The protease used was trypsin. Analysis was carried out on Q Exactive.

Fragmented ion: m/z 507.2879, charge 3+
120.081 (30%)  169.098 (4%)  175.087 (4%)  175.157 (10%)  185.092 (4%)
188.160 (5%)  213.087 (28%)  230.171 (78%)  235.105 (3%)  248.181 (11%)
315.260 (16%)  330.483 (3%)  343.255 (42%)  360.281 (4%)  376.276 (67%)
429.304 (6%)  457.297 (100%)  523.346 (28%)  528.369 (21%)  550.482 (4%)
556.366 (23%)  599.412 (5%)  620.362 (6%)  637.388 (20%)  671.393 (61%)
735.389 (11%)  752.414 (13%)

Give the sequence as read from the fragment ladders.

Since the precursor at m/z 507.2879 has charge 3+, its neutral mass is 1518.842 Da.

y ions in order from the C-terminus, measured from water plus a proton (19.018):
y1 376.276: +357.258 = K(+229.16)
y2 523.346: +147.070 = F
y3 637.388: +114.042 = N
y4 752.414: +115.026 = D
From the final y ion to the full peptide (MH+): 767.44 = a gap that this step does not resolve

b series, N-terminal residue first, counted from a proton (1.007):
b1 343.255: +342.248 = L/I with the terminal +229.16
b2 457.297: +114.042 = N
b3 556.366: +99.069 = V
b4 671.393: +115.027 = D

Given the precursor mass, the b ion at 671.393 and the y ion at 752.414 break bonds that are 97.05 apart: P

With a calculated mass of 1518.845 Da, (+229.16)-LNVDPDNFK(+229.16) is the matched peptide. The mass differences alone cannot distinguish L from I.

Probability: 99%
What each peak is:
  120.08 imm(F)
  185.09 internal DP-28
  213.09 internal DP
  230.17 tag ion
  315.26 a1
  343.26 b1
  376.28 y1
  429.30 a2
  457.30 b2
  523.35 y2
  528.37 a3
  556.37 b3
  620.36 y3-17
  637.39 y3
  671.39 b4
  735.39 y4-17
  752.41 y4